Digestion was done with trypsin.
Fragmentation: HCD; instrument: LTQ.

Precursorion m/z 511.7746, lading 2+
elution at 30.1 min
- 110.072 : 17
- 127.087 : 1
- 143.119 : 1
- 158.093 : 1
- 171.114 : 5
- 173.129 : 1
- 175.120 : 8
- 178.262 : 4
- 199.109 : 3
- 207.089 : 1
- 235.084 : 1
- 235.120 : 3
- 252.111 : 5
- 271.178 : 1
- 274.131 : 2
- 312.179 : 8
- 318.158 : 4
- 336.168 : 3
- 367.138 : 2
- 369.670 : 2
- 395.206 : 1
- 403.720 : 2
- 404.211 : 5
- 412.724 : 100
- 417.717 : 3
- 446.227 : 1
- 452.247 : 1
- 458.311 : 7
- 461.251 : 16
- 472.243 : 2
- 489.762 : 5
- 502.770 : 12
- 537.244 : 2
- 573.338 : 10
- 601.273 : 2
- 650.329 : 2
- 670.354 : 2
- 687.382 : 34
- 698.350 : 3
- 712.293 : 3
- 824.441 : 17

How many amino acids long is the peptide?
Residue count: 9.

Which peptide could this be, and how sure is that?
TPHNDAVIR
Estimated confidence: 0.99

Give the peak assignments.
110.072 = Imm-H | 158.093 = y1-17 | 171.114 = a2 | 175.120 = y1 | 199.109 = b2 | 235.120 = internal PH | 252.111 = internal HN | 271.178 = y2-17 | 318.158 = b3-18 | 336.168 = b3 | 367.138 = internal HND | 403.720 = y7-18(2+) | 404.211 = y7-17(2+) | 412.724 = y7(2+) | 452.247 = y8-18(2+) | 458.311 = y4 | 461.251 = y8(2+) | 502.770 = precursor-18(2+) | 573.338 = y5 | 670.354 = y6-17 | 687.382 = y6 | 824.441 = y7

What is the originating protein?
Xylulose kinase (xylBch, Q2K432), residues 339 to 347.